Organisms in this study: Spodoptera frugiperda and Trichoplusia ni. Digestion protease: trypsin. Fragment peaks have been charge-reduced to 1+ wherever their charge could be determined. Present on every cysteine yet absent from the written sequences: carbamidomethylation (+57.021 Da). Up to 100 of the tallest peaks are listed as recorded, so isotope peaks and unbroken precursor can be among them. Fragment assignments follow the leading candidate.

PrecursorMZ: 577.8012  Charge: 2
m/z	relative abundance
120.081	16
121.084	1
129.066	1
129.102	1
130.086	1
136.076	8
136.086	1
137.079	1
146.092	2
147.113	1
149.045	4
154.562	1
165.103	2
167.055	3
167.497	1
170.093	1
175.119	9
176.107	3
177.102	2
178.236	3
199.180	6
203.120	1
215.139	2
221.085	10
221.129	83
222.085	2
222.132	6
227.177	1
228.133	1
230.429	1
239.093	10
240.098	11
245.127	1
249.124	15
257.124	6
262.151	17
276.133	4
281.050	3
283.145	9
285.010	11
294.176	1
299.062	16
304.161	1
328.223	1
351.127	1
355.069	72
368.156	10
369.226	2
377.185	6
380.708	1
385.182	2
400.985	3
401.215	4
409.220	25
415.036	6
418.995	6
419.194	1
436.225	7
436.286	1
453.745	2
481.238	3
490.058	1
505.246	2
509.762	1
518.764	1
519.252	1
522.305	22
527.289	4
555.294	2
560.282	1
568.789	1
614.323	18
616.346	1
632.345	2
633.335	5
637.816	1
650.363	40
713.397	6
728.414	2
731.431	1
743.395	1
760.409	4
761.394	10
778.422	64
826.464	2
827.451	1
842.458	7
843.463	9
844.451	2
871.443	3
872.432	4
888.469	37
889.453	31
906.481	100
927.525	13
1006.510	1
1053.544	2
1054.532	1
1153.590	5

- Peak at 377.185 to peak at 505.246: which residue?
  Spacing 128.061 -> glutamine (Q), residue mass 128.059.

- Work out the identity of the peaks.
  175.119: y1 +R | 262.151: y2 +S | 409.220: y3 +F | 522.305: y4 +L | 650.363: y5 +Q | 778.422: y6 +Q | 906.481: y7 +Q | 453.745: y7++ | 1053.544: y8 +F | 249.124: b2 +TF | 377.185: b3 +Q | 505.246: b4 +Q | 245.127: y2-NH3 | 633.335: y5-NH3 | 760.409: y6-H2O | 761.394: y6-NH3 | 380.708: y6-H2O++ | 888.469: y7-H2O | 889.453: y7-NH3 | 518.764: y8-NH3++ | 221.129: a2 | 257.124: int QQ | 276.133: int FQ | 385.182: int QQQ | 120.081: Imm-F | 121.084: Imm-F isotope | 222.132: a2 isotope

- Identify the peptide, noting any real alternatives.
  TFQQQLFSR, probability 0.99

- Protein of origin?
  Wiskott-Aldrich syndrome protein family member (LOC113492496, A0A7E5VC42, Trichoplusia ni), residues 108 to 116.

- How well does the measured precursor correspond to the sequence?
  The mass error is -0.1 ppm, as the calculated m/z is 577.8013.

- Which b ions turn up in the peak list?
  b2, b3 and b4.